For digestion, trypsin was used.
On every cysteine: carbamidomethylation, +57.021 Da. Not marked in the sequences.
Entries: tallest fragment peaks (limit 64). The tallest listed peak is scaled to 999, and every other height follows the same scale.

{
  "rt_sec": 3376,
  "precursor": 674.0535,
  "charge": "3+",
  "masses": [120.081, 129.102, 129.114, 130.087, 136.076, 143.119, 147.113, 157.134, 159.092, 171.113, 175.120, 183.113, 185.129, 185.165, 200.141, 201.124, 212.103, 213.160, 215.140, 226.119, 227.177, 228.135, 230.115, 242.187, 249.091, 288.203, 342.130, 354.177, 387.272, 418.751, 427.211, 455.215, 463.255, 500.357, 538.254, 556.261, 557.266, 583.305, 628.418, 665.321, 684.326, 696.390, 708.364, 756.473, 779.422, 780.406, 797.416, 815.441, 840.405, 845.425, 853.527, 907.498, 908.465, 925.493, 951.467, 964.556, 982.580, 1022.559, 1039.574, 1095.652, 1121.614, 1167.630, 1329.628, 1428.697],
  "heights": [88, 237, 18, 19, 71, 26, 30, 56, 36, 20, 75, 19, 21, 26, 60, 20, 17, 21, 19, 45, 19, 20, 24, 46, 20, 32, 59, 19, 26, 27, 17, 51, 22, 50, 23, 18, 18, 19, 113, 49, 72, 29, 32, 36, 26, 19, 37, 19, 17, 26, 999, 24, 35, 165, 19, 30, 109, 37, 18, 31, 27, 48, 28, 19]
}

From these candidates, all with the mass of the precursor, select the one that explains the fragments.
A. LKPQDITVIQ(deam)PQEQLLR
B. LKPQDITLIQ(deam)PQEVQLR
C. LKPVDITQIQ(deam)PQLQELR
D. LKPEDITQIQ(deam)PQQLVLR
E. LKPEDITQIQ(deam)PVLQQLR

Pick D, LKPEDITQIQ(deam)PQQLVLR.

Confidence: very likely
Identified fragments: 129.11 immonium R, 175.12 y1, 185.17 internal LV-CO, 212.10 internal TQ-H2O, 213.16 internal LV, 215.14 internal IT, 226.12 internal PQ, 230.12 internal TQ, 242.19 b2, 288.20 y2, 342.13 internal PED, 354.18 internal PQQ, 387.27 y3, 418.75 y7-NH3(2+), 455.22 internal PEDI, 463.26 b8(2+), 500.36 y4, 556.26 internal PEDIT, 583.31 b5, 628.42 y5, 684.33 internal PEDITQ, 696.39 b6, 756.47 y6, 779.42 b7-H2O, 780.41 b7-NH3, 853.53 y7, 907.50 b8-H2O, 908.47 b8-NH3, 925.49 b8, 982.58 y8, 1095.65 y9, 1167.63 b10